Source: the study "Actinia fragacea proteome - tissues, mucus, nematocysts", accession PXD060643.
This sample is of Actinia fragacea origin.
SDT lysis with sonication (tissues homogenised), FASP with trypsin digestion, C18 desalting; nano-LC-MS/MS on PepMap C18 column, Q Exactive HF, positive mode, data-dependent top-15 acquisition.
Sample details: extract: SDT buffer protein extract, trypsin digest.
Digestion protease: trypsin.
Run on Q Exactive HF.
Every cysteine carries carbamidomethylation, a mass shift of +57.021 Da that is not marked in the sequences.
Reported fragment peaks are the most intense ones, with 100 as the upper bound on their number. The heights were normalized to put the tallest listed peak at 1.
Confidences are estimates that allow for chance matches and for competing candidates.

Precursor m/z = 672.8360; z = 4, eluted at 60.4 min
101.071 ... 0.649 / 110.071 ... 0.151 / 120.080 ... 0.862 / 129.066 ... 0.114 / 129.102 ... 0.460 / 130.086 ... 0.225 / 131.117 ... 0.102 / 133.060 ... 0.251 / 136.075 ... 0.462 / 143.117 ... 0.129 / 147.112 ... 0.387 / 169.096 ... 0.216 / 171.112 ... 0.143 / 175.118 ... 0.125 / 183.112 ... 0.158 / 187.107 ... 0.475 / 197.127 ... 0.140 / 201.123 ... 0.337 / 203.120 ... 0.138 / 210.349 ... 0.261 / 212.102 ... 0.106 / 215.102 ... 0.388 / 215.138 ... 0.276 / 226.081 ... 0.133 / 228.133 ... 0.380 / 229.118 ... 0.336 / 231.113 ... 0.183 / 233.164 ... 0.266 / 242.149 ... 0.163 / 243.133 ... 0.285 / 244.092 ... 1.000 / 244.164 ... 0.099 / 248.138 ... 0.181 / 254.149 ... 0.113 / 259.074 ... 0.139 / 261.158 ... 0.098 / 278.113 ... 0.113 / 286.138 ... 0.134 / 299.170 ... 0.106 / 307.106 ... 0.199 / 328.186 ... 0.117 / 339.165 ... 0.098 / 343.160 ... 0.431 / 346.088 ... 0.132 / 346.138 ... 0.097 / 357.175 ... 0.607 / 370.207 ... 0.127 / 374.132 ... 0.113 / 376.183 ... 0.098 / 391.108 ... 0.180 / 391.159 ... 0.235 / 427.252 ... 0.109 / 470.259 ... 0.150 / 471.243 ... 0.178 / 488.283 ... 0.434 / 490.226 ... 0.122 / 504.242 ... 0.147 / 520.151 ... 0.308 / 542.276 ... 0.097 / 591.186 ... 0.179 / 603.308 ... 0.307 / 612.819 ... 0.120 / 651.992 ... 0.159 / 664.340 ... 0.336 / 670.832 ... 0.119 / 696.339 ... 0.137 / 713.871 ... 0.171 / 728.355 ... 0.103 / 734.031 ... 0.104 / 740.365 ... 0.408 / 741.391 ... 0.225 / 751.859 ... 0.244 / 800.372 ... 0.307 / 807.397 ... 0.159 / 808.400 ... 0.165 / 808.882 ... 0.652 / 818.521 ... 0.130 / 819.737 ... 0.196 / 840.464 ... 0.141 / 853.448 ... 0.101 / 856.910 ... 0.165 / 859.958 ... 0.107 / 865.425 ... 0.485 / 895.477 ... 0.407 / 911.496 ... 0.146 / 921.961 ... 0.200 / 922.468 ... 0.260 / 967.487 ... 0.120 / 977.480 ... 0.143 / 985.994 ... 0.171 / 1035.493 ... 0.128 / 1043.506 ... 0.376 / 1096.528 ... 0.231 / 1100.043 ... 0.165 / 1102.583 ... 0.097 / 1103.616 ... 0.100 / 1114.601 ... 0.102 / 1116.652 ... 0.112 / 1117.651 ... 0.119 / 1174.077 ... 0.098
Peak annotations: 120.080 [imm. F], 808.882 [y(13)²⁺], 101.071 [imm. Q], 357.175 [int. LDQ], 865.425 [y(14)²⁺], 187.107 [a(2)], 136.075 [imm. Y], 129.102 [y(1)-H2O], 488.283 [y(4)], 343.160 [b(3)], 740.365 [y(6)], 215.102 [b(2)], 147.112 [y(1)], 1043.506 [b(17)²⁺], 603.308 [b(5)], 800.372 [y(13)-NH3²⁺], 922.468 [y(15)²⁺ iso1], 751.859 [y(12)²⁺], 391.159 [int. DQF], 1096.528 [y(9)], 130.086 [y(1)-NH3], 921.961 [y(15)²⁺], 985.994 [y(16)²⁺], 1100.043 [y(18)²⁺], 856.910 [y(14)-NH3²⁺], 110.071 [imm. H], 470.259 [int. LDQL], 504.242 [int. DQFL], 977.480 [y(16)-NH3²⁺], 490.226 [b(4)], 612.819 [y(10)²⁺], 967.487 [y(8)], 853.448 [y(7)], 376.183 [int. FLD]
Peptide call: VDQFLDQLINYDKENIHDNNLK (confidence 0.99)
Theoretical neutral mass: 2687.3191 Da
Share of listed intensity explained: 48%
Bond coverage: 17 of 21
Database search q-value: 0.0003
From protein: LOW QUALITY PROTEIN: dynein beta chain, ciliary-like (LOC116291215, A0A6P8HER0)
Position in protein: 3189-3210
Order taken from the database: V1-D2, Y11-D12, N19-L21